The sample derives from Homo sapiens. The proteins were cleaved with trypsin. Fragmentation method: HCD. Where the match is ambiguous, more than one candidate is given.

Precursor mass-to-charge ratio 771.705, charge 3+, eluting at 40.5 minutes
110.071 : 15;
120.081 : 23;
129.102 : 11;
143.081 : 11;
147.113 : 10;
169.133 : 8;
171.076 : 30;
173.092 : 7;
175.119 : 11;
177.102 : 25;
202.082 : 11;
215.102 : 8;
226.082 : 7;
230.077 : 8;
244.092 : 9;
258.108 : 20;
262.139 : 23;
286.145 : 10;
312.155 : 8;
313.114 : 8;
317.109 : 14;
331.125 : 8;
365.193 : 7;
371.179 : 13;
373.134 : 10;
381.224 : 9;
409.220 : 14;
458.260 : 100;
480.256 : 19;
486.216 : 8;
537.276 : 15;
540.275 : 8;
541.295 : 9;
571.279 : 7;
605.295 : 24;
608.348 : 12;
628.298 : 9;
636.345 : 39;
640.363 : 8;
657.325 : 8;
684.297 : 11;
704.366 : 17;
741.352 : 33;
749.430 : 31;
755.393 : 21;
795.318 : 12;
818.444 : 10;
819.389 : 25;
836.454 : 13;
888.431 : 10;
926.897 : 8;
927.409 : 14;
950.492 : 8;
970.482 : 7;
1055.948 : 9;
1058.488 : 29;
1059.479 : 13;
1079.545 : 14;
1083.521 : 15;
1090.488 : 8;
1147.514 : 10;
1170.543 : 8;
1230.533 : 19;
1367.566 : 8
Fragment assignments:
y1+ 147.113
y2+ 262.139
y4+ 458.260
y5+ 605.295
y6+ 704.366
y7+ 819.389
b2+ 173.092
b4+ 409.220
b5+ 480.256
b6+ 537.276
b7+ 636.345
b8+ 749.430
b9+ 836.454
b11+ 1079.545
b11++ 540.275
y1-H2O+ 129.102
y5-CH4SO+ 541.295
y6-CH4SO+ 640.363
y7-CH4SO+ 755.393
b9-H2O+ 818.444
a4+ 381.224
a7+ 608.348
int. SN 202.082
int. DV 215.102
int. NE-H2O 226.082
int. GGD 230.077
int. NE 244.092
int. PVD 312.155
int. SNE-H2O 313.114
int. SGGD 317.109
int. SNE 331.125
int. VHAG 365.193
imm(H) 110.071
Best match: TAVHAGVISNESGGDVDVM[+15.9949]PVDK - 99%
Modified residues: oxidation on M19; Theoretical neutral mass: 2312.0954 Da; Matched intensity: 57%; Bond coverage: 14 of 22; Protein's organism: Homo sapiens